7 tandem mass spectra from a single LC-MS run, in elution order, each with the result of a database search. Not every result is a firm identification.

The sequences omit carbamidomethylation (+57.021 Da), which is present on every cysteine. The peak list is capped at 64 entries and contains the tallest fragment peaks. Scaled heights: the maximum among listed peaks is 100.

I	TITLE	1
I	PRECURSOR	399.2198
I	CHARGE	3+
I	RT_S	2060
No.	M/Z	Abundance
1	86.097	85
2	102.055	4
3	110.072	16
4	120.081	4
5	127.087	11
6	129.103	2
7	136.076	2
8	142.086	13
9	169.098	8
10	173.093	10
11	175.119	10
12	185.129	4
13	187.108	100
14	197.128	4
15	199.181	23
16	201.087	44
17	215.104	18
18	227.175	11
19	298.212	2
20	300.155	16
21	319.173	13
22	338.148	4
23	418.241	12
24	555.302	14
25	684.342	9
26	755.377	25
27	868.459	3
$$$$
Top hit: DVLLAEHVGSR - high
Bond coverage: 8 of 10
Measured neutral mass: 1194.638 Da
Peak annotations:
y(1) 175.12
y(3) 319.17
y(4) 418.24
y(5) 555.30
y(6) 684.34
y(7) 755.38
y(8) 868.46
b(2) 215.10
a(2) 187.11
AE-CO internal 173.09
LA internal 185.13
LL-CO internal 199.18
AE internal 201.09
LL internal 227.18
LLA internal 298.21
AEH internal 338.15
imm L/I 86.10
imm E 102.06
imm H 110.07

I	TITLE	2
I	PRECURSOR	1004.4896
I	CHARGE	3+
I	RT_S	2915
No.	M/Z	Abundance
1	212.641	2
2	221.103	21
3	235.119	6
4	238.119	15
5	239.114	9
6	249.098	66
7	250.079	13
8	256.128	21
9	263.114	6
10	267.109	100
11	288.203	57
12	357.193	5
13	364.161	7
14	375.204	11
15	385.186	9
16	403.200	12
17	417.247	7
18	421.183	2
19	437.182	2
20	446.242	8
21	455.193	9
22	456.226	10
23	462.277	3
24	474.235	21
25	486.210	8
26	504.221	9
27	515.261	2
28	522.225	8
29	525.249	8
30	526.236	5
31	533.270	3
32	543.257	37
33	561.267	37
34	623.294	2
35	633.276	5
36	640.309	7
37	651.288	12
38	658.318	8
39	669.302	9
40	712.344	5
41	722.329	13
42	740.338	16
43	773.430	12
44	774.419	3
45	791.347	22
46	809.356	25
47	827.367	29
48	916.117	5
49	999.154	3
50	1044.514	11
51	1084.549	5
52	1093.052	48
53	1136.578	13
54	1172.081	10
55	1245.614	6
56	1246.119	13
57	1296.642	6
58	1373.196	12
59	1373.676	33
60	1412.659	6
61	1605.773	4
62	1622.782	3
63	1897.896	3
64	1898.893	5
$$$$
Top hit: EHPGTFASPPPAVTPASSAASYDRAEEIR - fairly high
Bond coverage: 12 of 28
Measured neutral mass: 3010.447 Da
Peak annotations:
y(2) 288.20
y(3) 417.25
y(6) 773.43
y(15) 1622.78
y(20)++ 1044.51
y(21)++ 1093.05
y(22)++ 1136.58
y(23)++ 1172.08
y(24)++ 1245.61
y(27)++ 1373.20
b(2) 267.11
b(3) 364.16
b(4) 421.18
b(5) 522.23
b(6) 669.30
b(7) 740.34
b(8) 827.37
y(9)-NH3++ 561.27
y(15)-NH3 1605.77
y(21)-NH3++ 1084.55
b(2)-H2O 249.10
b(5)-H2O 504.22
b(6)-H2O 651.29
b(7)-H2O 722.33
b(8)-H2O 809.36
a(2) 239.11
a(7) 712.34
HP internal 235.12
PGT-H2O internal 238.12
PGT internal 256.13
PGTF internal 403.20
PGTFA internal 474.24
y(24)++ 13C 1246.12

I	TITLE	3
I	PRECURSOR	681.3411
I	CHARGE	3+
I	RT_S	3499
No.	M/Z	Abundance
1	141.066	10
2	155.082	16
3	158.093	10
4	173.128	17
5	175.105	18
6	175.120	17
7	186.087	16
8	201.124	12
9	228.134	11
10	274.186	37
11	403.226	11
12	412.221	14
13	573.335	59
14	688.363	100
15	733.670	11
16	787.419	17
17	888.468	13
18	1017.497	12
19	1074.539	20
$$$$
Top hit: TTPGTGVGPEAGETVDGLEVR - fairly high
Bond coverage: 8 of 20
Measured neutral mass: 2041.001 Da
Peak annotations:
y(1) 175.12
y(2) 274.19
y(3) 403.23
y(5) 573.34
y(6) 688.36
y(7) 787.42
y(8) 888.47
y(10) 1074.54
y(1)-NH3 158.09
a(2) 175.11
PG internal 155.08
TV-CO internal 173.13
TV internal 201.12

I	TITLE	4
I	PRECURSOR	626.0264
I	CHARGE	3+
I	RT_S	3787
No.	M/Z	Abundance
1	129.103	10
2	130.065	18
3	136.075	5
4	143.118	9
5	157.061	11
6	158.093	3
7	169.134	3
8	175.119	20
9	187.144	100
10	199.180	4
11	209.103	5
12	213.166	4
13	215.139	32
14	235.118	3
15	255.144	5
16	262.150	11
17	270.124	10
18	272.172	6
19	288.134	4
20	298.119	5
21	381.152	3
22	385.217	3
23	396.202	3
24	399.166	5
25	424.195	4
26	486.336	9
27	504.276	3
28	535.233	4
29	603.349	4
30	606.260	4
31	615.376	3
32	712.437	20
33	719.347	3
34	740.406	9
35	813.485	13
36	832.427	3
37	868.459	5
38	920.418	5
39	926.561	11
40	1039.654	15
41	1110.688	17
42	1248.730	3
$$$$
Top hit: TLQAGSAHALITPELVVR - high
Bond coverage: 9 of 17
Measured neutral mass: 1875.057 Da
Peak annotations:
y(1) 175.12
y(4) 486.34
y(5) 615.38
y(6) 712.44
y(7) 813.49
y(8) 926.56
y(9) 1039.65
y(10) 1110.69
b(2) 215.14
y(1)-NH3 158.09
a(2) 187.14
AH internal 209.10

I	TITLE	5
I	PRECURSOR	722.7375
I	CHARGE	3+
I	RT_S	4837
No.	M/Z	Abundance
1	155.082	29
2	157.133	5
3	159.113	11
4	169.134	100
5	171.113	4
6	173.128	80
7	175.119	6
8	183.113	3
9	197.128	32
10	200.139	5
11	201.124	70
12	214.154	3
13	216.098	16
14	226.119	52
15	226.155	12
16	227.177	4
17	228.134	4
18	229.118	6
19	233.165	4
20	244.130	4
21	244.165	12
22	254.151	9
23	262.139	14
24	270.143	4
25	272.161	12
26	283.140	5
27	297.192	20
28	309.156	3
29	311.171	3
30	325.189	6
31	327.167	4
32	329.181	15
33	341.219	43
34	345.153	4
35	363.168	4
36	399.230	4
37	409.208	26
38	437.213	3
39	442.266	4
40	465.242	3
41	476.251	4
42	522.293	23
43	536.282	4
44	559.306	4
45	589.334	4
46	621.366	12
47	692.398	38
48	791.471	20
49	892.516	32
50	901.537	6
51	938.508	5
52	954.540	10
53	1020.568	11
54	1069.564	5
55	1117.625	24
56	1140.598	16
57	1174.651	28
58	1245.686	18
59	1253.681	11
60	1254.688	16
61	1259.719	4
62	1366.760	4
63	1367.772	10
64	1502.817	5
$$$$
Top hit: AGPVFTNILLADEINRTPPK - high
Bond coverage: 10 of 19
Measured neutral mass: 2165.191 Da
Peak annotations:
y(2) 244.17
y(3) 341.22
y(3)++ 171.11
y(4) 442.27
y(8) 954.54
y(9) 1069.56
y(10) 1140.60
y(11) 1253.68
y(12) 1366.76
b(3) 226.12
b(4) 325.19
y(2)-H2O 226.16
a(4) 297.19
y(11) 13C 1254.69
Probably co-isolated: SLAGPQTVAVIFDK [z=2] - b(2) 201.12, y(2) 262.14, b(3) 272.16, b(4) 329.18, y(3) 409.21, y(4) 522.29, y(6) 692.40, y(7) 791.47, y(8) 892.52, y(9) 1020.57, y(10) 1117.63, y(11) 1174.65, y(12) 1245.69

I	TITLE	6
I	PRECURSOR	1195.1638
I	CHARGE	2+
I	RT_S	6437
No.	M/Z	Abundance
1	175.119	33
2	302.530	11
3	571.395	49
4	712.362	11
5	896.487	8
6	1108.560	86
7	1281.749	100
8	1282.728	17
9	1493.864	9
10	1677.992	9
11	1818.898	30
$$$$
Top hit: [+42.0106]-TTPVRDALPDGVPALTGDVLAIR - low
Measured neutral mass: 2388.313 Da
Peak annotations:
y(1) 175.12
y(5) 571.40
y(13) 1281.75
b(6) 712.36
b(8) 896.49
b(10) 1108.56
b(18) 1818.90

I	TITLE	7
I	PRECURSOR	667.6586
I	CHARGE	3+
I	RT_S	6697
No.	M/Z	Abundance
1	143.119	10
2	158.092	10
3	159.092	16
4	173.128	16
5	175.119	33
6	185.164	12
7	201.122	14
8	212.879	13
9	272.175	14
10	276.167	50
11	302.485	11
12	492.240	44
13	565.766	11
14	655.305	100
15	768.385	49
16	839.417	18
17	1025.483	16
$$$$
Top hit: WIAETFLDDAALYSETR - fairly high
Bond coverage: 7 of 16
Measured neutral mass: 1999.954 Da
Peak annotations:
y(1) 175.12
y(2) 276.17
y(4) 492.24
y(5) 655.31
y(6) 768.39
y(7) 839.42
y(9) 1025.48
y(1)-NH3 158.09
a(2) 272.18
imm W 159.09

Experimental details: In terms of species, the sample is from Microbacterium sp. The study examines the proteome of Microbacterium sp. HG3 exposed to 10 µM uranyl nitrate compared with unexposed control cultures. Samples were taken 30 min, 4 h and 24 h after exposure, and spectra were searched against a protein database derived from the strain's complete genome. Sample details: strain: HG3. Proteolytic enzyme: trypsin. The data come from Q Exactive HF.